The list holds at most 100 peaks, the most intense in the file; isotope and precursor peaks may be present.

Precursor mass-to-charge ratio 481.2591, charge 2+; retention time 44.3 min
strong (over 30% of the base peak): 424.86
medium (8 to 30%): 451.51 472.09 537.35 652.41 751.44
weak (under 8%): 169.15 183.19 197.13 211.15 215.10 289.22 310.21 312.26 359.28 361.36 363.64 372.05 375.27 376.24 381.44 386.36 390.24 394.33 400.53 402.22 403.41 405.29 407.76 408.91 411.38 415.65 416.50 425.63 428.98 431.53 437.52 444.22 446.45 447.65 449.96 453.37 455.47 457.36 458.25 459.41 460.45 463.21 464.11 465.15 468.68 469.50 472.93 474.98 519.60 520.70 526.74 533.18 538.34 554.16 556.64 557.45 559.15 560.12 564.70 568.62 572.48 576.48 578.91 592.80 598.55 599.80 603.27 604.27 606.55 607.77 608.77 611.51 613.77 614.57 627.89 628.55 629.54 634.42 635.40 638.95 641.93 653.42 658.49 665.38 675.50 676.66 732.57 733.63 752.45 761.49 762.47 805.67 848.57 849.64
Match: LPVDFTNR (very strong)
Formula: C43H68N12O13
Theoretical neutral mass: 960.5029 Da
Matched intensity: 67%
Cleavages seen: 5 of 7
Neutral mass: 960.504 Da
Annotation: y7++ 424.86, y5 652.41, y6 751.44, precursor-H2O++ 472.09, y4 537.35, y7 848.57, y5 isotope 653.42, b2 211.15, y3 390.24, a2 183.19, y6 isotope 752.45, b3 310.21, y6++ 376.24, y7 isotope 849.64, y4 isotope 538.34

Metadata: Recorded for this sample: organism: groundwater microbial community; material: filtered groundwater biomass; setting: high-CO2 cold-water geyser groundwater; extract: SDS protein extract, in-gel tryptic digest. Proteins were proteolysed with trypsin. MS instrument: LTQ Orbitrap Elite | fragmentation: CID. MS2 resolution: low (0.5 m/z tolerance).